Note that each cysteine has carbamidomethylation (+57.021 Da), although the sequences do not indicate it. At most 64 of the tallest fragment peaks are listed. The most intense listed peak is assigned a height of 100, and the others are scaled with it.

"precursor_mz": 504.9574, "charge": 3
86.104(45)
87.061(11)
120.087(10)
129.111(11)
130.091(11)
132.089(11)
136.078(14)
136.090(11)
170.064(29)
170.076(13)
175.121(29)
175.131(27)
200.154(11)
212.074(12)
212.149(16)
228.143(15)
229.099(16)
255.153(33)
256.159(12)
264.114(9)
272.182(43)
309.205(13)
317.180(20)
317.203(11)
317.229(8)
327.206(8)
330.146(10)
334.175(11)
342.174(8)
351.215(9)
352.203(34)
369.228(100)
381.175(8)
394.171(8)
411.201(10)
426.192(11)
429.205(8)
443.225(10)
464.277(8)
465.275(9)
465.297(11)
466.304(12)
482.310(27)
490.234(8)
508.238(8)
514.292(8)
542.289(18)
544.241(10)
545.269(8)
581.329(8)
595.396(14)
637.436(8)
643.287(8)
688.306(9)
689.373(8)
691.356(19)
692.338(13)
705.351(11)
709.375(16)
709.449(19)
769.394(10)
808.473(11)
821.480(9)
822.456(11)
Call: VTNNLYVNLLPPR (medium); VTNNIYVNLLPPR (very low)
Neutral mass: 1511.850 Da
Marked peaks, taking the likeliest candidate:
129.11	imm(R)
136.08	imm(Y)
175.12	y1
255.15	y2-NH3
256.16	y2-NH3 13C
272.18	y2
327.21	int(VNL)
330.15	int(TNN)
342.17	int(NNL)
351.22	y3-H2O
352.20	y3-NH3
369.23	y3
411.20	b4-H2O
429.21	b4
443.23	int(TNNL)
465.28	y4-NH3
482.31	y4
542.29	b5
595.40	y5
688.31	b6-NH3
705.35	b6
709.45	y6
808.47	y7

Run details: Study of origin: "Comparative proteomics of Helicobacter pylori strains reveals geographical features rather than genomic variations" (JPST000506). Recorded for this sample: organism: Helicobacter pylori. Digestion enzyme: trypsin.